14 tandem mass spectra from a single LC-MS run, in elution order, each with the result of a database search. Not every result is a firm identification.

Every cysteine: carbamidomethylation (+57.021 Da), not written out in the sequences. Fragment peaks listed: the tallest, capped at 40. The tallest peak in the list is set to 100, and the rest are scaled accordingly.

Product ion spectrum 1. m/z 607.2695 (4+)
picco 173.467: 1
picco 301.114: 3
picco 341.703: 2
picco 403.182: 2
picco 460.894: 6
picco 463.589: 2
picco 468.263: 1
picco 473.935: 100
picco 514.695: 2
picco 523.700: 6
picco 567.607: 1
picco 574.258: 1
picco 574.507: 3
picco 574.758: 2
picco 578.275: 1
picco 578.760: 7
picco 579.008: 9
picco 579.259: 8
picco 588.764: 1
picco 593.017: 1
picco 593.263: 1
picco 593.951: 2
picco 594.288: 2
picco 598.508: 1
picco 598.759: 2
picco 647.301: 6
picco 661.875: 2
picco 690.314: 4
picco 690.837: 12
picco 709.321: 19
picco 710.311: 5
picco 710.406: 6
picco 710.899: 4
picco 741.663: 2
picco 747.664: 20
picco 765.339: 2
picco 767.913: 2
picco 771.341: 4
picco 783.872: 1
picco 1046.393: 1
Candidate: GGAN(deam)GECGRGEPQCSPEGPARGPK
Match confidence: high, 85%
PTMs: deamidation on N4; Theoretical neutral mass: 2425.0499 Da; From protein: Potassium/sodium hyperpolarization-activated cyclic nucleotide-gated channel 2 (Hcn2, O88703)
Annotated peaks: 301.114: b4, 341.703: y7^2+, 460.894: y13^3+, 514.695: b11-H2O^2+, 523.700: b11^2+, 578.760: y22^4+, 579.008: y22^4+ isotope, 579.259: y22^4+ 2nd isotope, 593.017: y23^4+, 593.263: y23^4+ isotope, 593.951: y17^3+, 594.288: y17^3+ isotope, 647.301: y18^3+, 690.314: y19^3+, 690.837: y13^2+, 709.321: y20^3+, 747.664: y21^3+, 771.341: y22^3+, 783.872: y15^2+, 1046.393: b11

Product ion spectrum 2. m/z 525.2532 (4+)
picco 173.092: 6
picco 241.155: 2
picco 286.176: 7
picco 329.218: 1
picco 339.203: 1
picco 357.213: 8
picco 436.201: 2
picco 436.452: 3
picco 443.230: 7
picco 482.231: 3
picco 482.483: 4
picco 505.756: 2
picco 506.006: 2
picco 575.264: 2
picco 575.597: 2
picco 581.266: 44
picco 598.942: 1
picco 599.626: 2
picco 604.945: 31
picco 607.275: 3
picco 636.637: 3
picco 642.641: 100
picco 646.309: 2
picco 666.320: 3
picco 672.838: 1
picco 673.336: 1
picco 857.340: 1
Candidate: TALAPGNDRN(deam)SDTHGTLGSGR
Match confidence: low, 40%
Next best: TALAPGN(deam)DRNSDTHGTLGSGR (low, 40%)
The site of the modification is ambiguous.
Annotated peaks (best match): 173.092: b2, 286.176: b3, 329.218: a4, 339.203: b4-H2O, 357.213: b4, 443.230: y9^2+, 482.231: y19^4+, 482.483: y19^4+ isotope, 581.266: y17^3+, 604.945: y18^3+, 607.275: b12^2+, 642.641: y19^3+, 666.320: y20^3+

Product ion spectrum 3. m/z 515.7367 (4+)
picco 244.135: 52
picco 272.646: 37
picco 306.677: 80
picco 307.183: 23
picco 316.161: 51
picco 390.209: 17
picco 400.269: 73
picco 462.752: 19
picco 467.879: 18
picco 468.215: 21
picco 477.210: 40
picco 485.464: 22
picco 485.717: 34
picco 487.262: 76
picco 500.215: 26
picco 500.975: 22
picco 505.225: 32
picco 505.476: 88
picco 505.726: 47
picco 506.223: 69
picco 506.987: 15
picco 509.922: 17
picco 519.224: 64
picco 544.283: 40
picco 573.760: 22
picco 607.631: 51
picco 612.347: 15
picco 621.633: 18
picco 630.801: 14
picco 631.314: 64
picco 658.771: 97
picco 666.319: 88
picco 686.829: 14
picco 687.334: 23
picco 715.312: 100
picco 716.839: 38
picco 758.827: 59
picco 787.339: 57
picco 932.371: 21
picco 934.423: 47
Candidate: DRDRDGELEN(deam)DISGPSAGR
Match confidence: moderate, 65%
Annotated peaks: 244.135: y5^2+, 272.646: y6^2+, 316.161: y7^2+, 390.209: y4, 477.210: b12^3+, 487.262: y5, 506.223: b13^3+, 544.283: y6, 631.314: y7, 658.771: b11^2+, 715.312: b6, 758.827: b13^2+, 787.339: b14^2+

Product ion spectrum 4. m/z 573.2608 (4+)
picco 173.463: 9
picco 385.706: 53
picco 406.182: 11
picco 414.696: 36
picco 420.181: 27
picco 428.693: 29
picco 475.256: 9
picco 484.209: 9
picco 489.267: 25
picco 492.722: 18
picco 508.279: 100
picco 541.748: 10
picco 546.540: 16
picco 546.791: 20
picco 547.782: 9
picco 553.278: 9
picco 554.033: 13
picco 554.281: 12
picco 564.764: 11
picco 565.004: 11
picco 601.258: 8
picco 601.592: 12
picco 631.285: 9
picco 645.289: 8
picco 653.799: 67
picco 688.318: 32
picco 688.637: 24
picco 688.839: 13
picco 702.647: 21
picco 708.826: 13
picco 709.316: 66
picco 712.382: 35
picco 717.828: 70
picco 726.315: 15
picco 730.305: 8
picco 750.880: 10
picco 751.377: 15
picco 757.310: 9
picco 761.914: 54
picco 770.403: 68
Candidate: LNMHM(ox)NVQN(deam)GKWESDPSGTK
Match confidence: very low, 25%
Next best: LNM(ox)HMNVQN(deam)GKWESDPSGTK (very low, 25%)
The site of the modification is ambiguous.
Annotated peaks (best match): 420.181: b7-NH3^2+, 428.693: b7^2+, 484.209: b8-NH3^2+, 489.267: y5, 492.722: b8^2+, 601.258: b15^3+, 601.592: b15^3+ isotope, 645.289: y12-NH3^2+, 653.799: y12^2+, 708.826: y13-H2O^2+, 709.316: y13-NH3^2+, 717.828: y13^2+, 726.315: y19^3+, 757.310: b6

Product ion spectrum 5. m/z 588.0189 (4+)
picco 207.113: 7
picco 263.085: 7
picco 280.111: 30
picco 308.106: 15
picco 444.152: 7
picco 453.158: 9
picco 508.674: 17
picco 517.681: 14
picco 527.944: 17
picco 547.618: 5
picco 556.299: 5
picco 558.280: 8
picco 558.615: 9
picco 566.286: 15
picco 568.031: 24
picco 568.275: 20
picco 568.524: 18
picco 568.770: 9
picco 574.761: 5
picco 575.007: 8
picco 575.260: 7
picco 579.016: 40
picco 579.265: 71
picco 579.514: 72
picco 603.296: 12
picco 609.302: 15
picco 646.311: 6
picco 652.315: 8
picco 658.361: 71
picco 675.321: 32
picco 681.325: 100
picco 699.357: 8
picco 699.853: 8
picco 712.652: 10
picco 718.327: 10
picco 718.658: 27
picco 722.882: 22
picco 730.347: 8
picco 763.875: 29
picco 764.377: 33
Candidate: CFSEEN(deam)HEPLRTQCALAASK
Match confidence: moderate, 75%
Annotated peaks: 280.111: a2, 308.106: b2, 444.152: b7-H2O^2+, 453.158: b7^2+, 508.674: b8-H2O^2+, 517.681: b8^2+, 527.944: y14^3+, 566.286: y15^3+, 609.302: y16^3+, 652.315: y17^3+, 658.361: y12^2+, 681.325: y18^3+, 722.882: y13^2+, 730.347: y19^3+

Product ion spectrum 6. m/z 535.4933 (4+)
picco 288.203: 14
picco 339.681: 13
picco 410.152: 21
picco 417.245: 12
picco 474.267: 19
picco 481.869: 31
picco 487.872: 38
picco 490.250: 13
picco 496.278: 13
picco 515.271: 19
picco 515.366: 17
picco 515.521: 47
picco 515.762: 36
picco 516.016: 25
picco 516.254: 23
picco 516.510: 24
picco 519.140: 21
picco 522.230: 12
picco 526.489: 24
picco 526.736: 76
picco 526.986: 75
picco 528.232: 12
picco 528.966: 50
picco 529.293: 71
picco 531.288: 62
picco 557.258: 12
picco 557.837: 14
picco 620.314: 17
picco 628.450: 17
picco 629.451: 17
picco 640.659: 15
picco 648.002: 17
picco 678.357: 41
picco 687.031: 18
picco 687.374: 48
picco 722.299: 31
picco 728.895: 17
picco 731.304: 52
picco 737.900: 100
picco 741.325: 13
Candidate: VRDADTN(deam)DRCQEFNELR
Match confidence: moderate, 65%
Next best: VRDADTNDRCQ(deam)EFNELR (very low, 20%)
The site of the modification is ambiguous.
From protein: Synaptotagmin-3 (Syt3, O35681)
Annotated peaks (best match): 288.203: y2, 339.681: y5^2+, 417.245: y3, 487.872: b12^3+, 528.232: y12^3+, 531.288: y4, 678.357: y5, 722.299: b12-H2O^2+, 731.304: b12^2+, 741.325: y11^2+

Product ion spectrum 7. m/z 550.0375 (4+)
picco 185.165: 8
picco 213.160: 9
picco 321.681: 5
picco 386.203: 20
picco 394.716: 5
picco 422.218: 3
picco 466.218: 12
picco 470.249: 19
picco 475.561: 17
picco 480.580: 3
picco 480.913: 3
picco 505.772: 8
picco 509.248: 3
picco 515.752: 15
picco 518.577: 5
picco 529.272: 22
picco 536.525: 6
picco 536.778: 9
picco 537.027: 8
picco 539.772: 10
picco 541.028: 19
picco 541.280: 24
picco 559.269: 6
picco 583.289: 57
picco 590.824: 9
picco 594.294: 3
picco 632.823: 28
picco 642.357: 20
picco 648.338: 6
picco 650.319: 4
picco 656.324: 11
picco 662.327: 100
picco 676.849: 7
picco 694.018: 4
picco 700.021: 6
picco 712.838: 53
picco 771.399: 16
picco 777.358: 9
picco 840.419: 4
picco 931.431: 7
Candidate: VLSAKN(deam)GSSGDGIAHTEGILNR
Match confidence: moderate, 65%
Next best: VLSAKNGSSGDGIAHTEGILNR with an M+1 precursor (very low, 5%)
A deamidated peptide is hard to tell from a heavier isotope of the unmodified one.
Annotated peaks (best match): 185.165: a2, 213.160: b2, 470.249: y8^2+, 480.580: y14^3+, 480.913: y14^3+ isotope, 505.772: y9^2+, 509.248: b11^2+, 590.824: y11^2+, 594.294: b13^2+, 648.338: y12^2+, 662.327: y20^3+, 676.849: y13^2+, 700.021: y21^3+

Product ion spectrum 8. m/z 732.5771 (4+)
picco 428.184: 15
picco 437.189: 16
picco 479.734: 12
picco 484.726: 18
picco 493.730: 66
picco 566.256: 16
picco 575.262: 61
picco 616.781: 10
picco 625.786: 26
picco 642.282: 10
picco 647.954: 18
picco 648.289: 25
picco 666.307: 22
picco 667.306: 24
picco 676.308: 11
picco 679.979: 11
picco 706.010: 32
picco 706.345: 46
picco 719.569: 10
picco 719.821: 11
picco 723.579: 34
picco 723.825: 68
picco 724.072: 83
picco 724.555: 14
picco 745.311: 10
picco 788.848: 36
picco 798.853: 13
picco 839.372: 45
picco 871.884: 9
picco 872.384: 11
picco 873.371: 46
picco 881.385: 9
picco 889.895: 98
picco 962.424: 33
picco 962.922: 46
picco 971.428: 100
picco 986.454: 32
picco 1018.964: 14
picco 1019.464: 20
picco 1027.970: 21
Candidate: AREEN(deam)GSQLYTTNMCAGQYEELPHK
Match confidence: moderate, 80%
Annotated peaks: 428.184: b8-H2O^2+, 437.189: b8^2+, 484.726: b9-H2O^2+, 493.730: b9^2+, 566.256: b10-H2O^2+, 575.262: b10^2+, 616.781: b11-H2O^2+, 625.786: b11^2+, 647.954: y16^3+, 648.289: y16^3+ isotope, 666.307: y11^2+, 667.306: b12-H2O^2+, 676.308: b12^2+, 745.311: b7, 788.848: y13^2+, 798.853: b14^2+, 839.372: y14^2+, 873.371: b8, 881.385: y15-NH3^2+, 889.895: y15^2+, 962.424: y16-H2O^2+, 962.922: y16-NH3^2+, 971.428: y16^2+, 986.454: b9, 1018.964: y17-H2O^2+, 1019.464: y17-NH3^2+, 1027.970: y17^2+

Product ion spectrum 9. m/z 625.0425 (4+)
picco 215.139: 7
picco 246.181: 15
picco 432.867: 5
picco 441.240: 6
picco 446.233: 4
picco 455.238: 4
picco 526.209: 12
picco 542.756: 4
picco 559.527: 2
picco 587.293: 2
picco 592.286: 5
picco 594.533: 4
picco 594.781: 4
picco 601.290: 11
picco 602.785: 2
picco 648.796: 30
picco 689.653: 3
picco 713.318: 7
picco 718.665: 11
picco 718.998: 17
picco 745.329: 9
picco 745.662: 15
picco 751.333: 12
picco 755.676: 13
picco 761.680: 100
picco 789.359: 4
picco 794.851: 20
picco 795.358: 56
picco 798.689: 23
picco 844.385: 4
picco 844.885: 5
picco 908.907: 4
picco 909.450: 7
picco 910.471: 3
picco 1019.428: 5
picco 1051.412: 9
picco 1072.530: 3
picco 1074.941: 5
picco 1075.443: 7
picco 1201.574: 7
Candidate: LTESLHEVYEPDW(diox)YGREDVK
Match confidence: moderate, 80%
Annotated peaks: 215.139: b2, 246.181: y2, 432.867: y10^3+, 446.233: b8-H2O^2+, 455.238: b8^2+, 542.756: y8^2+, 592.286: b10-H2O^2+, 601.290: b10^2+, 648.796: y10^2+, 689.653: y16^3+, 713.318: y11^2+, 718.665: y17^3+, 718.998: y17^3+ isotope, 751.333: b18^3+, 761.680: y18^3+, 794.851: y12^2+, 795.358: y19^3+, 844.385: y13^2+, 844.885: y13^2+ isotope, 908.907: y14^2+, 1072.530: b9, 1201.574: b10

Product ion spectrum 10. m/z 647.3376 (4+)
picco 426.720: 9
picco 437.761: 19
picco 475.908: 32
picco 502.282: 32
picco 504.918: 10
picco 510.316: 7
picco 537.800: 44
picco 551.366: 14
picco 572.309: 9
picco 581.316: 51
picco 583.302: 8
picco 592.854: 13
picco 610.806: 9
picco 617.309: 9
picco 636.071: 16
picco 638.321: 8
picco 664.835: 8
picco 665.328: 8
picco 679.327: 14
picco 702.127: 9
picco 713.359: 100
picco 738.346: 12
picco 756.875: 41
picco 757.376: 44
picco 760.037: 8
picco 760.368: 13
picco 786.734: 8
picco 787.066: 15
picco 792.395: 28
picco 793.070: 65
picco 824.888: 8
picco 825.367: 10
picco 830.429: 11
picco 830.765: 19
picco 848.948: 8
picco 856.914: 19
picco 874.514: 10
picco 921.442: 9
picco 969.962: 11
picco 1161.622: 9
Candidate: PLARLPPEEASPYVVDHGESGPLR
Match confidence: high, 90%
PTMs: none; Theoretical neutral mass: 2585.3238 Da; From protein: SEC24 homolog C, COPII coat complex component (Sec24c, G3X972)
Annotated peaks: 426.720: y8^2+, 437.761: b8^2+, 475.908: y13^3+, 502.282: b9^2+, 504.918: y14^3+, 537.800: b10^2+, 551.366: b5, 572.309: b11-H2O^2+, 581.316: b11^2+, 583.302: y11^2+, 664.835: y12^2+, 679.327: y19^3+, 713.359: y13^2+, 756.875: y14^2+, 757.376: y14^2+ isotope, 792.395: y15^2+, 830.429: y23^3+, 830.765: y23^3+ isotope, 856.914: y16^2+, 874.514: b8, 921.442: y17^2+, 969.962: y18^2+, 1161.622: b11

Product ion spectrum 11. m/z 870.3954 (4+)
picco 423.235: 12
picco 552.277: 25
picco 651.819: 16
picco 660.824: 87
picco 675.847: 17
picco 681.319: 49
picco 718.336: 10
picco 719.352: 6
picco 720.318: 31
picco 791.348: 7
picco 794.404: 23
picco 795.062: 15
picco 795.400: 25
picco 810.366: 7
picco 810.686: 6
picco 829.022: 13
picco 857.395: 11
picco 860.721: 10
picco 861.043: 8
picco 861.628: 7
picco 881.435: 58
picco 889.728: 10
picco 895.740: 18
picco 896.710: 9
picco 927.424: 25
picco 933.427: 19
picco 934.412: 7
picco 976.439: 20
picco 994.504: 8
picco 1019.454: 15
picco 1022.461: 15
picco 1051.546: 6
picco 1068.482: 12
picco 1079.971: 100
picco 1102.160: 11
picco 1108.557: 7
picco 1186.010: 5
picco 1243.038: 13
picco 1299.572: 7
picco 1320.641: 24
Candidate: LGRGDPDRAQQGVSSDW(diox)DADPDGGLSLEEFTR
Match confidence: very low, 35%
Annotated peaks: 423.235: y3, 552.277: y4, 651.819: y12-H2O^2+, 660.824: y12^2+, 675.847: b13^2+, 681.319: y5, 718.336: y13^2+, 720.318: b20^3+, 794.404: y6, 829.022: b24^3+, 881.435: y7, 895.740: b26^3+, 933.427: b27^3+, 976.439: b28^3+, 1019.454: b29^3+, 1022.461: b19^2+, 1051.546: y9, 1068.482: b30^3+, 1079.971: b20^2+, 1102.160: b31^3+, 1108.557: y10, 1186.010: b22^2+, 1243.038: b24^2+, 1299.572: b25^2+, 1320.641: y12

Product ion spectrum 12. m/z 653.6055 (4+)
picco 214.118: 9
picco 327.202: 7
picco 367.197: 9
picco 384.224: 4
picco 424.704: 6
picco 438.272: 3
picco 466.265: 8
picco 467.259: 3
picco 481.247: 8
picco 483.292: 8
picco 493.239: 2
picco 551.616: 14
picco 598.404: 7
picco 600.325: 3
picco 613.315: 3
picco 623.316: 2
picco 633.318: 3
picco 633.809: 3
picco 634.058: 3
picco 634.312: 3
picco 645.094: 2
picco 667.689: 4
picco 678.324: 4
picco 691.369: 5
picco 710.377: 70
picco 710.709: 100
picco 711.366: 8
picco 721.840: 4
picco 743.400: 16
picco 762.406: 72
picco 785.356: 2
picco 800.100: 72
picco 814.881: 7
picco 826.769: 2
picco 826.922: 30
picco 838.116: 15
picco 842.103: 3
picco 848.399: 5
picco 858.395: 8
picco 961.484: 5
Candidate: VNLGVGAYRTDES(fo)QPWVLPVVRK
Match confidence: very low, 20%
Next best: VNLGVGAYRT(fo)DESQPWVLPVVRK (very low, 15%)
The site of the modification is ambiguous.
Annotated peaks (best match): 214.118: b2, 327.202: b3, 367.197: b4-NH3, 384.224: b4, 466.265: b5-NH3, 483.292: b5, 598.404: y5, 600.325: y21^4+, 667.689: y16^3+, 691.369: y17^3+, 710.377: y18^3+, 710.709: y18^3+ isotope, 743.400: y19^3+, 762.406: y20^3+, 800.100: y21^3+, 838.116: y22^3+

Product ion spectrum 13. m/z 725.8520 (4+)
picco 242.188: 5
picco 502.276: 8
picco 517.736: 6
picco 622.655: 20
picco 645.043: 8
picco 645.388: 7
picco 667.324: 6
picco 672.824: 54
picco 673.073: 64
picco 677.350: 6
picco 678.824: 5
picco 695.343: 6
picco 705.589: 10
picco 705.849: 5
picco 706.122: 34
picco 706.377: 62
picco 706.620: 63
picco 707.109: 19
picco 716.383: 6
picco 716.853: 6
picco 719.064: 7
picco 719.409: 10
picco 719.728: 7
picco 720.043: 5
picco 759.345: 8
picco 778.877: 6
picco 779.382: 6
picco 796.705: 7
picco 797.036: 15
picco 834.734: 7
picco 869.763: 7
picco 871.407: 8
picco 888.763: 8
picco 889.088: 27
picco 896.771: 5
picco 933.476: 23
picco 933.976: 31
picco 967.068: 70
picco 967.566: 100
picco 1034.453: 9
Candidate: unassigned

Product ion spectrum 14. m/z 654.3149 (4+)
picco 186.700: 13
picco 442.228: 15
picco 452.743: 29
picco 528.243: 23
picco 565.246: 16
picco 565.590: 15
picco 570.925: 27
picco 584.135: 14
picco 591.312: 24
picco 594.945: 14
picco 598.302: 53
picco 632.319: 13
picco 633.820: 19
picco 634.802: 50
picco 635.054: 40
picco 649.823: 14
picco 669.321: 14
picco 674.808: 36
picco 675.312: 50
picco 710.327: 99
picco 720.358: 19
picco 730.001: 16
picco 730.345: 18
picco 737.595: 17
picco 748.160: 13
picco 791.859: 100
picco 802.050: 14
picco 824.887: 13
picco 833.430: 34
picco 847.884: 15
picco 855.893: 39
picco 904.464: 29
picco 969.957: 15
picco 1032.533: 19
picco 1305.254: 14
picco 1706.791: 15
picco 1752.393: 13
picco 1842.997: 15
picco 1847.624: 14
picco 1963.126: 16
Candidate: TNVLYELAQYAS(fo)EPSEQEHLHK
Match confidence: very low, 20%
Next best: TNVLYELAQYASEPS(fo)EQEHLHK (very low, 15%)
The site of the modification is ambiguous.
Annotated peaks (best match): 442.228: int ELAQ, 528.243: y13^3+, 570.925: y14^3+, 591.312: b5, 649.823: p-H2O^4+, 674.808: y11^2+, 675.312: y17^3+, 710.327: y12^2+, 720.358: b6, 791.859: y13^2+, 833.430: b7, 855.893: y14^2+, 904.464: b8, 1032.533: b9

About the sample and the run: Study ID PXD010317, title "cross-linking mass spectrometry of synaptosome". The sample originates from Mus musculus. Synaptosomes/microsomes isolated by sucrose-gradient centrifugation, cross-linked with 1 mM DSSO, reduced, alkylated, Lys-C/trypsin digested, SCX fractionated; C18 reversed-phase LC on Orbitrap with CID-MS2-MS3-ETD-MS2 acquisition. Experimental condition: run type: fraction series; strain: C57BL/6; material: hippocampus; extract: synaptosome fraction; treatment: DSSO cross-linking; fraction: SCX fraction 17. The digestion used trypsin. MS instrument: LTQ Orbitrap Elite | fragmentation: CID.